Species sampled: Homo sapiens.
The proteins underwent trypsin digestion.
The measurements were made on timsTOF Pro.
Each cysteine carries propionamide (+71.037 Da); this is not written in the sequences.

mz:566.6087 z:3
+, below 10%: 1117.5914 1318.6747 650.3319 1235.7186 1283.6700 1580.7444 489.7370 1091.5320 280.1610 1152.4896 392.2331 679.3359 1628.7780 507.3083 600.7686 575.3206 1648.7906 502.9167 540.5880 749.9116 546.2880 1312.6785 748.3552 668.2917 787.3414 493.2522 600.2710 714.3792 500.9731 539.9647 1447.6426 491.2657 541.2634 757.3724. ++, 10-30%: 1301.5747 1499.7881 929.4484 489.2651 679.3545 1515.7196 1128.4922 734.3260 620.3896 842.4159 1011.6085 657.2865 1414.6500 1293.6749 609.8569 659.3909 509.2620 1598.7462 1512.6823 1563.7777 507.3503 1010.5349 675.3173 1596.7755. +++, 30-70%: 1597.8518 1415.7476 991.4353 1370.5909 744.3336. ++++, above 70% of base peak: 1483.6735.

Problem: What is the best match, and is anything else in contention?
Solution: TILGNAHDNSEELER
Estimated confidence: confident

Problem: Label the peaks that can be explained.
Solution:
* 546.2880 = y4
* 675.3173 = y5
* 991.4353 = y8
* 1128.4922 = y9
* 600.2710 = y10++
* 657.2865 = y11++
* 1370.5909 = y12
* 1483.6735 = y13
* 1596.7755 = y14
* 600.7686 = y10++ 13C

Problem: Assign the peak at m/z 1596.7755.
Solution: m/z 1596.7755 is due to y14, that is, the last 14 residues (ILGNAHDNSEELER), charge 1+.

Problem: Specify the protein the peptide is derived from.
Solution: Serine/threonine-protein phosphatase 6 regulatory ankyrin repeat subunit B (ANKRD44, Q8N8A2), residues 488 to 502.

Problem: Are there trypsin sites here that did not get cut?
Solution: None were missed.